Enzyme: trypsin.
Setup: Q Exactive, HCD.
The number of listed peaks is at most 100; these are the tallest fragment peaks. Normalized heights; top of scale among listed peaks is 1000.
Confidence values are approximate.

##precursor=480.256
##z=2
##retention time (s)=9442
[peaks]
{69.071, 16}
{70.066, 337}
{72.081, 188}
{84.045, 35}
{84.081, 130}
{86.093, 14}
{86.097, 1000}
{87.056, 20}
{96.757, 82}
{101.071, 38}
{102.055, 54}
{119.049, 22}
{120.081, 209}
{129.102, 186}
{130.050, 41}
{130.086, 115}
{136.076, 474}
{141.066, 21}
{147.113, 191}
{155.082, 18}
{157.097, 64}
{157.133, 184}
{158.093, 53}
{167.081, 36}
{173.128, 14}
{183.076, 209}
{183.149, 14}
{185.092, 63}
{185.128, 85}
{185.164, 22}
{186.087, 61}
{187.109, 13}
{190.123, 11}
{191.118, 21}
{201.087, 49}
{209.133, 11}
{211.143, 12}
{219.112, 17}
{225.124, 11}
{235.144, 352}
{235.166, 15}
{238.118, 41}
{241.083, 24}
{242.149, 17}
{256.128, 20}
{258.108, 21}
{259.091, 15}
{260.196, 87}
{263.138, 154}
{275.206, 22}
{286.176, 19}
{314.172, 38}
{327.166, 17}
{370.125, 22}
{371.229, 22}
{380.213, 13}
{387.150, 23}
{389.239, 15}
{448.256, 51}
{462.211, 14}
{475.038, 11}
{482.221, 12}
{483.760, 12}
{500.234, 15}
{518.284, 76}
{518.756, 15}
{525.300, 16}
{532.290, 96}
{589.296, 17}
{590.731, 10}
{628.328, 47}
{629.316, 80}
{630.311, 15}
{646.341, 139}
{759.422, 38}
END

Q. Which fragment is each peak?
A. imm(E-H2O) 84.045 | imm(K-NH3) 84.081 | imm(L/I) 86.097 | imm(Q) 101.071 | a1 102.055 | y1-H2O 129.102 | b1 130.050 | y1-NH3 130.086 | y1 147.113 | b2-H2O 183.076 | b2 201.087 | y2 260.196 | a3 286.176 | b3 314.172 | y3-H2O 371.229 | y6(2+) 380.213 | int. QEE 387.150 | y3 389.239 | int. LQEE 500.234 | y4 518.284 | y5-H2O 628.328 | y5-NH3 629.316 | y5 646.341 | y6 759.422

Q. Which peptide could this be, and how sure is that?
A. [Acetyl]-SALQEEIK - secure, 99%

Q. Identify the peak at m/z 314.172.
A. m/z 314.172 represents b3, namely the first 3 residues (SAL), charge 1+.

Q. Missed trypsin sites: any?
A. None present.